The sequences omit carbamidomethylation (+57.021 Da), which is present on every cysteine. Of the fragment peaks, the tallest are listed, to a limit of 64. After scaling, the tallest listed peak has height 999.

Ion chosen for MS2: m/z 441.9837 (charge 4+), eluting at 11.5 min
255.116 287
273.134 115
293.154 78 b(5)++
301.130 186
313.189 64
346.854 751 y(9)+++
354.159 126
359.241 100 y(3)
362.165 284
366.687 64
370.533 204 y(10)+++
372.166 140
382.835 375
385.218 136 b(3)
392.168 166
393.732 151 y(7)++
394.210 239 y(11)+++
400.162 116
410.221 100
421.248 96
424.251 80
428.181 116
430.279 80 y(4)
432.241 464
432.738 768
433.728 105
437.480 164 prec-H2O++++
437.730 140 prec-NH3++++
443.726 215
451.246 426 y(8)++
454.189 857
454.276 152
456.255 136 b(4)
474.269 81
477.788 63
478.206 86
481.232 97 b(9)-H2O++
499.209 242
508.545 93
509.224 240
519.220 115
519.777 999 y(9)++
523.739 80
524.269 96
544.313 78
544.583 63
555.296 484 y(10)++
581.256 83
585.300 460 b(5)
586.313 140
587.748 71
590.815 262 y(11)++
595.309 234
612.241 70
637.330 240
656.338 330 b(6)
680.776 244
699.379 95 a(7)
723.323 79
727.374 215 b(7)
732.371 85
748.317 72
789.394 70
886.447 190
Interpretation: LRDAEAAHDRAEALAR (prob. 99%)
PTMs: none
Elemental formula: C72H121N27O25
Calculated monoisotopic mass: 1763.9027 Da
Bonds covered: 9 of 15
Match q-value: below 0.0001
Source protein: Signal recognition particle receptor FtsY (ftsY, Q1D0F1)
Protein positions: 52-67

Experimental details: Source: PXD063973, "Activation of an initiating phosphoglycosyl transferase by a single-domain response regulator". Species sampled: Myxococcus xanthus DK 1622. Protease for the digest: trypsin. Fragmentation by HCD; spectra measured on Orbitrap Exploris 480.